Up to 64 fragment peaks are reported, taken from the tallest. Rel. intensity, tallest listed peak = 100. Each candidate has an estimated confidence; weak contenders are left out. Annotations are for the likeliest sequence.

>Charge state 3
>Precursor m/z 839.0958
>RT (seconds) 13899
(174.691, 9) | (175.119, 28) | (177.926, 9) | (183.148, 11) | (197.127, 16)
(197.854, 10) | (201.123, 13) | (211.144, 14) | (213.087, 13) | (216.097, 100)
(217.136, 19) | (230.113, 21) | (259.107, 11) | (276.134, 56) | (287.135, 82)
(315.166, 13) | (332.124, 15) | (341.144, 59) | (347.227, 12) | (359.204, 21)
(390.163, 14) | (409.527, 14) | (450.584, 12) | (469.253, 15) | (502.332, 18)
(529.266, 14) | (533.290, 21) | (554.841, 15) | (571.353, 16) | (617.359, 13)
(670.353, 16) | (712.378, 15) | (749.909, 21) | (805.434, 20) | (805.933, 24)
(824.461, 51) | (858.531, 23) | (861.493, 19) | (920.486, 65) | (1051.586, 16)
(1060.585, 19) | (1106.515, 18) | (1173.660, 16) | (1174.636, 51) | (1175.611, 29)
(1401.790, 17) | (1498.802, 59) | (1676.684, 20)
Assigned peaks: 175.119 (y1) | 502.332 (y4) | 617.359 (y5) | 858.531 (y7) | 1173.660 (y10) | 1498.802 (y13) | 749.909 (y13^2+) | 216.097 (b2) | 287.135 (b3) | 529.266 (b5) | 805.434 (y14-NH3^2+) | 341.144 (int. PDQ) | 805.933 (y14-NH3^2+ isotope)
Call: SQALEFPDQPDIAEDLKDLITR as its M+1 isotope
ID confidence: high
Close rivals: -
Matched intensity: 40%
Bonds covered: 9 of 21
Species: Homo sapiens
Observed mass: 2514.266 Da (M+1 peak)
Residues whose order the peaks leave open: S1-Q2, L4-E5, F6-Q9, P10-I12, A13-D15, L16-K17, L19-T21

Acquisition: The analysed material came from Homo sapiens. Sample conditions: material: colon mucosa biopsy; clinical group: rheumatoid arthritis, gastrointestinal healthy; method: label-free LC-MS/MS, Q Exactive Plus, positive DDA. The enzyme used for digestion was trypsin. Fragment ions were generated by HCD.